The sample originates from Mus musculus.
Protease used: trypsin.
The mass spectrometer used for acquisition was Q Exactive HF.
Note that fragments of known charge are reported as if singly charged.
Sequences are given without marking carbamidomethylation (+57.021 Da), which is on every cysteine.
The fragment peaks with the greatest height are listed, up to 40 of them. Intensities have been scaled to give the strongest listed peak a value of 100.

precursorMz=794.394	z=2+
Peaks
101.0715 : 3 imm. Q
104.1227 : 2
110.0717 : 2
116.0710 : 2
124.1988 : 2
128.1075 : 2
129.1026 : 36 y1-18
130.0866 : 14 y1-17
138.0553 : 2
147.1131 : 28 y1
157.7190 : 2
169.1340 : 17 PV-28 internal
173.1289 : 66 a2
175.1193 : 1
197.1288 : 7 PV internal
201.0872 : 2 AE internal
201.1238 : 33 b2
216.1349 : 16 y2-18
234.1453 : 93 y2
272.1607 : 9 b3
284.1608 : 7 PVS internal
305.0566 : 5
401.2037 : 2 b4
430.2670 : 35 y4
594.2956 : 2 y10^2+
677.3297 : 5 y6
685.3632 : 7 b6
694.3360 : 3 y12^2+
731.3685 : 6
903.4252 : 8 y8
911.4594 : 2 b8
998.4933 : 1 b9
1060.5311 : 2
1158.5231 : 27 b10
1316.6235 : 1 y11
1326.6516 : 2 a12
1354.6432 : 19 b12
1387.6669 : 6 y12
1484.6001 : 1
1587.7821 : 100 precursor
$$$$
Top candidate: TVAEQRPESCPVSK (prob. 0.99)
Explained intensity: 95%
Source protein: CCAAT/enhancer-binding protein zeta (Cebpz, P53569)
Position in protein: 144-157
Organism: Mus musculus
Observed mass: 1586.773 Da